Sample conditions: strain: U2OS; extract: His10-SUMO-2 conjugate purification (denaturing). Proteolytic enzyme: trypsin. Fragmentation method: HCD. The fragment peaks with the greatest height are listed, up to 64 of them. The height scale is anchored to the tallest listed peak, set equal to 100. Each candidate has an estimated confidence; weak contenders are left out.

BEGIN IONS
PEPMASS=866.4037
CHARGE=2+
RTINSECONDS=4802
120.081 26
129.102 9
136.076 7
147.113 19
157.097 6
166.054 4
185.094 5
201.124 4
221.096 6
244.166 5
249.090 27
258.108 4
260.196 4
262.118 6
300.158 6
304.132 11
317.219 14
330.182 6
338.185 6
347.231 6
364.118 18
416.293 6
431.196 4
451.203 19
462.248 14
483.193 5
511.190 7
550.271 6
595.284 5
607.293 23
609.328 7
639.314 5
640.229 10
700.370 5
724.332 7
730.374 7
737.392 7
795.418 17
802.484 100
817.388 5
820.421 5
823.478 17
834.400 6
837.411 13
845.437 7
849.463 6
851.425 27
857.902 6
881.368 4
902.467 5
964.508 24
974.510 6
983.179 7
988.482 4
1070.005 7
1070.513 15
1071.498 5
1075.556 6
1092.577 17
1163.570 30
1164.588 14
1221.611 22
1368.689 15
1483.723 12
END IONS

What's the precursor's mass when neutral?
1730.793 Da, i.e. (m/z − 1.00728) × 2.

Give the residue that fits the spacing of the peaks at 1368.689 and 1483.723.
The gap equals 115.034 and corresponds to aspartate (D), which has a residue mass of 115.027.

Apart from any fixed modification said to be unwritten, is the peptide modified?
Yes, the peptide has oxidation on M1.

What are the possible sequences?
* M(ox)TDFEQLNQFDSIK (90%)

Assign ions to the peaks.
249.090 b2+, 851.425 y7+, 120.081 immonium F, 964.508 y8+, 1221.611 y10+, 147.113 y1+, 364.118 b3+, 1092.577 y9+, 1368.689 y11+, 462.248 y4+, 1483.723 y12+, 640.229 b5+, 129.102 y1-H2O+, 609.328 y5+, 737.392 y6+, 511.190 b4+, 347.231 y3+, 1075.556 y9-NH3+, 834.400 y7-NH3+, 857.902 precursor-NH3++, 221.096 a2+, 185.094 b2-CH4SO+, 483.193 a4+, 260.196 y2+, 881.368 b7+

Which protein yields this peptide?
Chromodomain-helicase-DNA-binding protein 9 (CHD9, Q3L8U1), residues 65 to 78.

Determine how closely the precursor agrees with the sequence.
Calculated m/z 866.3984 implies an error of +6.2 ppm.